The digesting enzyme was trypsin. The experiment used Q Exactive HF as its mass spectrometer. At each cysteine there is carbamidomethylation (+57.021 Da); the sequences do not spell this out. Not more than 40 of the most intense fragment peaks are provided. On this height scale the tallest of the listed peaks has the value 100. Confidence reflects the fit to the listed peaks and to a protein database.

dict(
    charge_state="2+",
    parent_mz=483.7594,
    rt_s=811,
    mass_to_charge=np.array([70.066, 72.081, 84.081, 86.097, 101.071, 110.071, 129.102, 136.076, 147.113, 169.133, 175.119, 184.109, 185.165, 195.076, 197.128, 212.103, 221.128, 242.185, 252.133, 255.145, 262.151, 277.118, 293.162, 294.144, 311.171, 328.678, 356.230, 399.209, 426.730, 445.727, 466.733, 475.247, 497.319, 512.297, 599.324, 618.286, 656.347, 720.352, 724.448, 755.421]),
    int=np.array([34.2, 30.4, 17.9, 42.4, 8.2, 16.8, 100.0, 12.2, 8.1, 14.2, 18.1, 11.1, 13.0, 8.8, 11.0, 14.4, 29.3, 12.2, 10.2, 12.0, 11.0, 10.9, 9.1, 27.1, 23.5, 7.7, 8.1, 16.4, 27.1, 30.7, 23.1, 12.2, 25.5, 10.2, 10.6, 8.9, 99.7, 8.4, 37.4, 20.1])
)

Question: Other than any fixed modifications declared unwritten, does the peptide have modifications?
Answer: Modifications to report: none.

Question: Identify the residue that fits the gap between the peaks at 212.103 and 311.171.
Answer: The two peaks differ by 99.068; this matches valine (V), residue mass 99.068.

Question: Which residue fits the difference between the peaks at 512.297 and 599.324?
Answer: The residue mass of serine (S) is 87.032, which matches the gap of 87.027.

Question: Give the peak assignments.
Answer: 175.12 -> y1 +R | 262.15 -> y2 +S | 399.21 -> y3 +H | 512.30 -> y4 +I | 599.32 -> y5 +S | 656.35 -> y6 +G | 328.68 -> y6^2 | 755.42 -> y7 +V | 212.10 -> b2 +NP | 311.17 -> b3 +V | 195.08 -> b2-17 | 293.16 -> b3-18 | 294.14 -> b3-17 | 184.11 -> a2 | 475.25 -> prec-17^2 | 169.13 -> int PV-28 | 197.13 -> int PV | 70.07 -> imm. P | 72.08 -> imm. V | 86.10 -> imm. L/I | 110.07 -> imm. H

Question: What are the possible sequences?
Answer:
#1 NPVGSIHSR | high

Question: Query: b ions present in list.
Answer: b2 and b3.

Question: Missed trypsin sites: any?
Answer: No site was missed.

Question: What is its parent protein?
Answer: Down syndrome cell adhesion molecule-like protein Dscam2 (A0A7M7QEL2), residues 119 to 127; it is shared, with other genes numbering 47.